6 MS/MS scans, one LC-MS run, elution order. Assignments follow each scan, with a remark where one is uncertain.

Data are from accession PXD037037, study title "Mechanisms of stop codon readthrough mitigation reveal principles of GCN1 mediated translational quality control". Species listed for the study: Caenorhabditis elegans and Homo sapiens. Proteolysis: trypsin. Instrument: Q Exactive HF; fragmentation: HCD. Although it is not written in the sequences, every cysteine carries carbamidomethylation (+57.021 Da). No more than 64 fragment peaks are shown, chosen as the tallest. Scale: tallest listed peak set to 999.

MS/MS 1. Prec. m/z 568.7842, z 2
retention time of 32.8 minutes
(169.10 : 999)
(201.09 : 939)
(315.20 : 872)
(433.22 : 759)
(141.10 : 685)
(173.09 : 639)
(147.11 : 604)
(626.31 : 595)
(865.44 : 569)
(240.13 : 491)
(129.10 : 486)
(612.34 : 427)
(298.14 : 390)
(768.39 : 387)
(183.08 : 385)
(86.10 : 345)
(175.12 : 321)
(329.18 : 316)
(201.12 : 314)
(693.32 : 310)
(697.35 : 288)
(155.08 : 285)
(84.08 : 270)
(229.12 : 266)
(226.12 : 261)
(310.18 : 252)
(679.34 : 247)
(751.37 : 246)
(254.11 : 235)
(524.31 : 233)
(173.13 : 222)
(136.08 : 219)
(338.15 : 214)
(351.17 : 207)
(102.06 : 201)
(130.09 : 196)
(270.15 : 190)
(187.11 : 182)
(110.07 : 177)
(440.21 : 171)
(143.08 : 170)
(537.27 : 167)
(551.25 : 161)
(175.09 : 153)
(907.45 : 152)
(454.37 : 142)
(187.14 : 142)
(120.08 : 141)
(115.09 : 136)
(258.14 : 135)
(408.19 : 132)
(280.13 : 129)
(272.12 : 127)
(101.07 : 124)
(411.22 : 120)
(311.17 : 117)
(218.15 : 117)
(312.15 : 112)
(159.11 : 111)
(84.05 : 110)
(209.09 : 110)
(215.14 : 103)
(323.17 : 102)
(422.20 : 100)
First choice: VETLSSASADR as its M+1 isotope - very low, 35%; alternatively LSGAGMESKEK - very low, 15%
Interpreted peaks, taking the likeliest candidate: 175.12 = y1, 693.32 = y7, 907.45 = y9, 229.12 = b2, 312.15 = b3-H2O, 201.12 = a2, 84.05 = immonium E-H2O, 86.10 = immonium L/I, 102.06 = immonium E

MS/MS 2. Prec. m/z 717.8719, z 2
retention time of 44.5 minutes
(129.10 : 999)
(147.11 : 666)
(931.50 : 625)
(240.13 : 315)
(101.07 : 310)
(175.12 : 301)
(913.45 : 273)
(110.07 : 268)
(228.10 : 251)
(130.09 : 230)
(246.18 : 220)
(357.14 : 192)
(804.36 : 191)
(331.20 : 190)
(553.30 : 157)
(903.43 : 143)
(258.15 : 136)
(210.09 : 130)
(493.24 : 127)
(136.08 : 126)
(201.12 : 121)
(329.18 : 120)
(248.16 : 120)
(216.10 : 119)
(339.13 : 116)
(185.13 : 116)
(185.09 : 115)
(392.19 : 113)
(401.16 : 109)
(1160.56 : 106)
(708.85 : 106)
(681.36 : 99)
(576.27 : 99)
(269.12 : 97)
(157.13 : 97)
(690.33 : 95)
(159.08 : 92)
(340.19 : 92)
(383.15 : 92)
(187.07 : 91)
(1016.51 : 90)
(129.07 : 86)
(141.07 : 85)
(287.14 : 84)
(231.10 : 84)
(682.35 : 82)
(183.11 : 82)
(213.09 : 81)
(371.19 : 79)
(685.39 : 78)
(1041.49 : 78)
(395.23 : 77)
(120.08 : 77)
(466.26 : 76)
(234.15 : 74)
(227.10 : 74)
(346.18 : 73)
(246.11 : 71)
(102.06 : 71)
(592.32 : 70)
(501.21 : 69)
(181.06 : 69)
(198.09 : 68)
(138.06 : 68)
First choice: GSTEKPEIVTGGMK as its M+1 isotope - high, 90%
Calculated monoisotopic mass: 1432.7232 Da; Order taken from the database: G1-T3, E4-K5, P6-I8, G11-M13
Interpreted peaks: 147.11 = y1, 392.19 = y4, 493.24 = y5, 592.32 = y6, 931.50 = y9, 466.26 = y9^2+, 246.11 = b3, 129.10 = y1-H2O, 130.09 = y1-NH3, 228.10 = b3-H2O, 357.14 = b4-H2O, 708.85 = precursor-NH3^2+, 198.09 = internal-TGG-H2O, 216.10 = internal-TGG, 240.13 = internal-VTG-H2O, 258.15 = internal-VTG, 340.19 = internal-PEI, 102.06 = immonium E

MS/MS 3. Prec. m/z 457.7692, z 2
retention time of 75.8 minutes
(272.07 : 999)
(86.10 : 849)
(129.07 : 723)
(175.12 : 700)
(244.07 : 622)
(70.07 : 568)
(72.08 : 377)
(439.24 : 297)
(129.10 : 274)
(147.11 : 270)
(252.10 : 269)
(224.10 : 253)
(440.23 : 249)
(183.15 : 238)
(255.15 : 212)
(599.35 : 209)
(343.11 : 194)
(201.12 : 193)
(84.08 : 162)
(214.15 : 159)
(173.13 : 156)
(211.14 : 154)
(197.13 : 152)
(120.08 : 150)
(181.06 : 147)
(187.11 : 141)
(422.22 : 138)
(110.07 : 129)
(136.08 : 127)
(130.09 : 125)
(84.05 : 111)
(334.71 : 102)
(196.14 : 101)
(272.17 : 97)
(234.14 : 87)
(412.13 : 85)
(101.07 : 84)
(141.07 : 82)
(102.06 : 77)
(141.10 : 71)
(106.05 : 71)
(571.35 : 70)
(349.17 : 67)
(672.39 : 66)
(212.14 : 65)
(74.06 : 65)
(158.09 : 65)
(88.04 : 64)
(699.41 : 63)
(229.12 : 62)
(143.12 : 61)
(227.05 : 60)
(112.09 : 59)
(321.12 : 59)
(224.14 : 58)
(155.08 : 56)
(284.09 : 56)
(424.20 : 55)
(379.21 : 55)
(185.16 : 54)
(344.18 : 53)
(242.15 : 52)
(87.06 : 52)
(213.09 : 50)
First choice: QLPIIDSK as its M+1 isotope - low, 40%
Interpreted peaks: 147.11 = y1, 234.14 = y2, 349.17 = y3, 672.39 = y6, 242.15 = b2, 129.10 = y1-H2O, 130.09 = y1-NH3, 224.14 = b2-H2O, 101.07 = a1, 214.15 = a2, 70.07 = immonium P, 84.05 = immonium Q-NH3, 84.08 = immonium K-NH3, 86.10 = immonium L/I, 88.04 = immonium D

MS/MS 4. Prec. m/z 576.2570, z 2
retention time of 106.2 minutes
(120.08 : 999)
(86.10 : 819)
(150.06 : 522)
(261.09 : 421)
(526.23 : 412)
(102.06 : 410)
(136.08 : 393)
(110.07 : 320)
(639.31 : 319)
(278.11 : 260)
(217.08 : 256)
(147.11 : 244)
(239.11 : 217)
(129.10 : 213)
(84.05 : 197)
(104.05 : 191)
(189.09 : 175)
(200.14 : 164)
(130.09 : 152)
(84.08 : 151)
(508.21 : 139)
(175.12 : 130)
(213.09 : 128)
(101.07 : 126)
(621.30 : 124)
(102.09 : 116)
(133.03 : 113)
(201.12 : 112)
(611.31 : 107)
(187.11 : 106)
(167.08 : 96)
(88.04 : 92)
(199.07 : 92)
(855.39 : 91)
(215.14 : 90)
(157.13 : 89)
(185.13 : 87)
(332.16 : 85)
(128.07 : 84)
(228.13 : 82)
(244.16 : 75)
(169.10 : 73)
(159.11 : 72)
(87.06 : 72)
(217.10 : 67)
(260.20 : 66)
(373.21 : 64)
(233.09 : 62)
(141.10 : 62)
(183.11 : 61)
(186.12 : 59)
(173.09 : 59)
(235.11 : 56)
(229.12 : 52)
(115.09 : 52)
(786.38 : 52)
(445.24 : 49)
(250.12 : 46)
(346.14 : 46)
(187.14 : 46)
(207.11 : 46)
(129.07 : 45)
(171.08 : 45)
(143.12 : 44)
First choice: HTTADIFSEM - very high, 99%
Calculated monoisotopic mass: 1150.4965 Da; Order taken from the database: H1-T2, T3-D5, S8-E9
Interpreted peaks: 150.06 = y1, 239.11 = b2, 526.23 = b5, 639.31 = b6, 786.38 = b7, 261.09 = y2-H2O, 508.21 = b5-H2O, 621.30 = b6-H2O, 855.39 = b8-H2O, 611.31 = a6, 173.09 = internal-TA, 201.12 = internal-DI-CO, 207.11 = internal-FS-CO, 217.10 = internal-FS-H2O, 229.12 = internal-DI, 235.11 = internal-FS, 84.05 = immonium E-H2O, 86.10 = immonium L/I, 88.04 = immonium D, 102.06 = immonium E, 104.05 = immonium M, 110.07 = immonium H, 120.08 = immonium F

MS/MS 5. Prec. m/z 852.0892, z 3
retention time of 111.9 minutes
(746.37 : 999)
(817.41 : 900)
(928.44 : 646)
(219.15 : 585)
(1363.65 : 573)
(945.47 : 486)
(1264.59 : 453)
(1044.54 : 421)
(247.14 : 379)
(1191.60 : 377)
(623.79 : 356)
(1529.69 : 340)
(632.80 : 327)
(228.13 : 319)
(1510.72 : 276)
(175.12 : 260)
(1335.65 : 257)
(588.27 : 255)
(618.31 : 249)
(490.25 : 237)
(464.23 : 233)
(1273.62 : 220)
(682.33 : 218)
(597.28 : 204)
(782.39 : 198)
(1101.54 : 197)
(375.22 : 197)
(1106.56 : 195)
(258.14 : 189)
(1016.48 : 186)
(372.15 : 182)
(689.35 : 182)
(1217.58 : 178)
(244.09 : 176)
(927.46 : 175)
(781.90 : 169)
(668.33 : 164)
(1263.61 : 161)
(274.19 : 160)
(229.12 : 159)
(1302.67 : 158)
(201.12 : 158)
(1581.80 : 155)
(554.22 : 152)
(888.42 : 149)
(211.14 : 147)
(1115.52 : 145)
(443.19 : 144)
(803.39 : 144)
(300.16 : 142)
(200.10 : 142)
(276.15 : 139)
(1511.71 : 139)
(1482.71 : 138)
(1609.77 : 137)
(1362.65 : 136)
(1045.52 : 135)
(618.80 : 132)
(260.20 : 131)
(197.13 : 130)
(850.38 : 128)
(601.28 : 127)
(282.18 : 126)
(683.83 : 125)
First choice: LN(deam)SFTERDQTAVFVQAGAQDVEK - high, 85%; alternatively LNSFTERDQ(deam)TAVFVQAGAQDVEK - very low, 10%
Calculated monoisotopic mass: 2553.2347 Da; Order taken from the database: L1-N2, S3-T10, E22-K23
Interpreted peaks, taking the likeliest candidate: 276.15 = y2, 375.22 = y3, 490.25 = y4, 618.31 = y5, 689.35 = y6, 746.37 = y7, 817.41 = y8, 945.47 = y9, 1044.54 = y10, 1191.60 = y11, 229.12 = b2, 597.28 = b10^2+, 1264.59 = b11, 632.80 = b11^2+, 1363.65 = b12, 682.33 = b12^2+, 1510.72 = b13, 1609.77 = b14, 258.14 = y2-H2O, 601.28 = y5-NH3, 927.46 = y9-H2O, 928.44 = y9-NH3, 464.23 = y9-H2O^2+, 588.27 = b10-H2O^2+, 623.79 = b11-H2O^2+, 201.12 = a2, 1335.65 = a12, 1581.80 = a14, 200.10 = internal-QA, 219.15 = internal-VF-CO, 228.13 = internal-VQ, 244.09 = internal-DQ, 247.14 = internal-VF, 372.15 = internal-GAQD

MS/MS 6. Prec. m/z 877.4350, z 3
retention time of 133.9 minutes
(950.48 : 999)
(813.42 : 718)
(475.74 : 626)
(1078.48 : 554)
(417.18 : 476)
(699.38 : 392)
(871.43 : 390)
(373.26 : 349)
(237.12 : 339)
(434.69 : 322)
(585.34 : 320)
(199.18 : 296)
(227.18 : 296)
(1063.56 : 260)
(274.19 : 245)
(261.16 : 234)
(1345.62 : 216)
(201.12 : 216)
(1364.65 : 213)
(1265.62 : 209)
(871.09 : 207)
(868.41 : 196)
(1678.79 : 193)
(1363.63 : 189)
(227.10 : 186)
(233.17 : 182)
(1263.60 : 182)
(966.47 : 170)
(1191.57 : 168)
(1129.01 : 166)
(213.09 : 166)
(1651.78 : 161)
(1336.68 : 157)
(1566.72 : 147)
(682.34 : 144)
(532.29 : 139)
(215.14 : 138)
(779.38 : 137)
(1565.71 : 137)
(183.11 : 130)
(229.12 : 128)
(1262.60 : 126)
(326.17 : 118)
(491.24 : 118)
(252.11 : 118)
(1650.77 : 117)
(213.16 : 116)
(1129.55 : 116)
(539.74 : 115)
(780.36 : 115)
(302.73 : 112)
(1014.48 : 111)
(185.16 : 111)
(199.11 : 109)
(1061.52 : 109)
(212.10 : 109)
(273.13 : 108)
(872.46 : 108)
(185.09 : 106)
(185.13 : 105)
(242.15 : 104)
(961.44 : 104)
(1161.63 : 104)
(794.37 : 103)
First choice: Q(deam)VPEGREPSDLATWIHNNPDVVR - high, 90%
Calculated monoisotopic mass: 2629.2885 Da; Order taken from the database: Q1-V2, E4-S9, D10-W14, P19-D20, V22-R23
Interpreted peaks: 274.19 = y2, 373.26 = y3, 585.34 = y5, 699.38 = y6, 813.42 = y7, 950.48 = y8, 475.74 = y8^2+, 1063.56 = y9, 532.29 = y9^2+, 229.12 = b2, 326.17 = b3, 491.24 = b9^2+, 966.47 = b17^2+, 1129.55 = b20^2+, 682.34 = y6-NH3, 779.38 = b7-H2O, 780.36 = b7-NH3, 1078.48 = b10-H2O, 539.74 = b10-H2O^2+, 1191.57 = b11-H2O, 1262.60 = b12-H2O, 1263.60 = b12-NH3, 1363.63 = b13-H2O, 1364.65 = b13-NH3, 1014.48 = b18-H2O^2+, 201.12 = a2, 871.43 = precursor-H2O^3+, 185.09 = internal-PS, 185.13 = internal-LA, 199.11 = internal-PE-CO, 212.10 = internal-NP, 213.09 = internal-PD, 227.10 = internal-PE, 252.11 = internal-HN